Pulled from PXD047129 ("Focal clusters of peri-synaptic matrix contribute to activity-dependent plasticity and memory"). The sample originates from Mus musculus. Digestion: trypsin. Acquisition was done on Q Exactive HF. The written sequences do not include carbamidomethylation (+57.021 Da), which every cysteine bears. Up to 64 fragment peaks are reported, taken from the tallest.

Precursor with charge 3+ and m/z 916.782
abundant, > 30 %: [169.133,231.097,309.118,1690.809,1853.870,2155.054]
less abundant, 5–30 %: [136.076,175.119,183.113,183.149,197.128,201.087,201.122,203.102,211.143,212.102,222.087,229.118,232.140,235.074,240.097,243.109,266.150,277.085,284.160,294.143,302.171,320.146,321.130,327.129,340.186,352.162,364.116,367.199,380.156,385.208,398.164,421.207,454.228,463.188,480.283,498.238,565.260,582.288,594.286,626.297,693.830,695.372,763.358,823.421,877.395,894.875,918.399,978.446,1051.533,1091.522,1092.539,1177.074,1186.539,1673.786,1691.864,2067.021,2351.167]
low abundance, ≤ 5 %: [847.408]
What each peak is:
* 175.119 = y1 +R
* 232.140 = y2 +G
* 498.238 = y4 +HE
* 626.297 = y5 +Q
* 763.358 = y6 +H
* 877.395 = y7 +N
* 978.446 = y8 +T
* 1091.522 = y9 +L
* 1690.809 = y15
* 1853.870 = y16 +Y
* 2155.054 = y19 +STL
* 2351.167 = y21 +PV
* 240.097 = b2 +(-17.03)-QQ
* 327.129 = b3 +S
* 398.164 = b4 +A
* 594.286 = b6 +PV
* 1673.786 = y15-NH3
* 222.087 = b2-H2O
* 309.118 = b3-H2O
* 380.156 = b4-H2O
* 212.102 = a2
* 169.133 = int. PV-CO
* 197.128 = int. PV
* 266.150 = int. PVS-H2O
* 284.160 = int. PVS
* 302.171 = int. STL
* 385.208 = int. PVST
* 136.076 = imm Y
Likeliest peptide: (-17.03)-QQSAPVSTLYPSTSNLLTNHQHEGR, 0.99
Modifications: cyclisation to pyroglutamate on the N-terminus | Elemental formula: C117H182N36O41 | Calculated monoisotopic mass: 2747.3263 Da | Bonds covered: 14 of 24 | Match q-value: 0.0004 | Protein: Signal transducing adapter molecule 1 (Stam, P70297) | Protein's organism: Mus musculus | Residues the ladder does not order: Q1-Q2, P5-V6, S7-L9, P11-L16, H22-E23